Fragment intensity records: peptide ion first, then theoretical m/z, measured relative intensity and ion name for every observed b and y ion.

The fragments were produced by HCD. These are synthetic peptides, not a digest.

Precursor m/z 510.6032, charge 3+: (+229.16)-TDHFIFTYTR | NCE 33
175.119/110 <y1>
276.167/30 <y2>
292.156/809 <b3 2+>
331.218/20 <b1>
365.690/509 <b4 2+>
422.232/90 <b5 2+>
439.230/100 <y3>
446.245/549 <b2>
495.766/20 <b6 2+>
540.278/320 <y4>
542.782/10 <y8 2+>
583.304/999 <b3>
687.346/919 <y5>
730.372/130 <b4>
800.430/410 <y6>
843.456/10 <b5>
947.499/80 <y7>

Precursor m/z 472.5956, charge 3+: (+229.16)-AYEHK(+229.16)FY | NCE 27
182.081/34 <y1>
301.207/17 <b1>
329.150/288 <y2>
365.690/813 <b4 2+>
412.237/999 <y4 2+>
464.271/85 <b2>
544.319/863 <b5 2+>
593.313/542 <b3>
617.853/34 <b6 2+>
686.407/288 <y3>
823.466/17 <y4>

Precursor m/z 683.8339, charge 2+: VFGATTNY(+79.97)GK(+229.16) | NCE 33
247.144/240 <b2>
304.166/729 <b3>
375.203/130 <b4>
376.276/350 <y1>
433.297/999 <y2>
446.212/390 <y5 2+>
496.736/150 <y6 2+>
634.300/110 <y9 2+>
676.327/849 <y3>
790.370/649 <y4>
891.417/539 <y5>
992.465/350 <y6>
1120.524/120 <y8>

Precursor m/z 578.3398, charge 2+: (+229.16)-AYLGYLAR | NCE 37
175.119/899 <y1>
246.156/70 <y2>
301.207/260 <b1>
464.271/260 <b2>
577.355/200 <b3>
579.325/180 <y5>
634.376/869 <b4>
692.409/160 <y6>
797.440/999 <b5>
855.472/340 <y7>
910.524/310 <b6>
981.561/230 <b7>

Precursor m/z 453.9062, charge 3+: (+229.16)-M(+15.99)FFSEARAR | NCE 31
175.119/110 <y1>
237.151/999 <y4 2+>
246.156/40 <y2>
301.672/60 <y5 2+>
345.188/30 <y6 2+>
377.206/60 <b1>
418.722/20 <y7 2+>
473.294/20 <y4>
492.257/100 <y8 2+>
524.274/110 <b2>
557.781/30 <b7 2+>
593.300/20 <b8 2+>
671.342/30 <b3>
689.369/30 <y6>
758.374/20 <b4>
836.437/10 <y7>
887.417/50 <b5>
983.506/10 <y8>

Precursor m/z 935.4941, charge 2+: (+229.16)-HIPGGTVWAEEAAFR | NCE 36
175.119/90 <y1>
322.187/10 <y2>
367.229/999 <b1>
393.224/30 <y3>
446.266/10 <b7 2+>
464.262/100 <y4>
480.313/410 <b2>
539.306/10 <b8 2+>
574.824/30 <b9 2+>
593.304/80 <y5>
639.346/20 <b10 2+>
722.347/10 <y6>
792.457/20 <b6>
793.384/20 <y7>
891.525/40 <b7>
979.463/30 <y8>
1078.532/20 <y9>
1179.579/10 <y10>
1236.601/10 <y11>
1293.622/20 <y12>
1390.675/330 <y13>
1503.759/50 <y14>

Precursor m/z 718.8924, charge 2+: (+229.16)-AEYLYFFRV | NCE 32
118.086/20 <y1>
274.187/80 <y2>
301.207/390 <b1>
421.256/100 <y3>
430.250/480 <b2>
568.324/120 <y4>
593.313/360 <b3>
660.353/939 <b8 2+>
706.397/899 <b4>
731.388/170 <y5>
844.472/130 <y6>
869.461/999 <b5>
1007.535/380 <y7>
1016.529/539 <b6>
1136.578/280 <y8>
1163.597/170 <b7>

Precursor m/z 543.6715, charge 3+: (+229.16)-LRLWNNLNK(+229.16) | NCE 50
250.181/586 <b2 2+>
306.723/65 <b3 2+>
343.254/999 <b1>
376.276/652 <y1>
399.763/22 <b4 2+>
456.784/217 <b5 2+>
490.319/760 <y2>
499.355/261 <b2>
509.288/22 <y6 2+>
513.806/217 <b6 2+>
603.403/195 <y3>
612.439/87 <b3>
717.446/87 <y4>
798.519/152 <b4>
831.489/43 <y5>
912.562/217 <b5>
1026.605/195 <b6>
1253.732/43 <b8>

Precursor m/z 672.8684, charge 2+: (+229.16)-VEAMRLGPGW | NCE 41
205.097/254 <y1>
262.119/327 <y2>
329.239/545 <b1>
359.171/690 <y3>
408.734/400 <b5 2+>
416.193/309 <y4>
458.281/763 <b2>
493.786/91 <b7 2+>
529.318/999 <b3>
570.823/54 <b9 2+>
660.359/599 <b4>
685.378/145 <y6>
816.419/182 <y7>
887.456/690 <y8>
1016.498/672 <y9>

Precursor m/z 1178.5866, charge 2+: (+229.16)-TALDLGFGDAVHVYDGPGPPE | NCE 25
245.113/40 <y2>
331.218/50 <b1>
342.166/539 <y3>
399.187/60 <y4>
402.255/50 <b2>
496.240/430 <y5>
515.339/90 <b3>
553.262/999 <y6>
630.366/450 <b4>
668.289/140 <y7>
713.880/120 <b12 2+>
743.450/120 <b5>
763.414/160 <b13 2+>
800.472/50 <b6>
831.352/320 <y8>
844.946/110 <b14 2+>
902.459/210 <b15 2+>
930.420/100 <y9>
930.970/140 <b16 2+>
947.540/70 <b7>
979.497/70 <b17 2+>
1004.561/20 <b8>
1008.007/380 <b18 2+>
1056.534/150 <b19 2+>
1067.479/180 <y10>
1105.060/50 <b20 2+>
1119.588/180 <b9>
1166.548/30 <y11>
1190.625/60 <b10>
1237.585/80 <y12>
1289.694/150 <b11>
1409.633/20 <y14>
1426.753/60 <b12>
1525.821/70 <b13>
1688.885/20 <b14>
1726.807/20 <y17>
1803.911/40 <b15>
1860.933/20 <b16>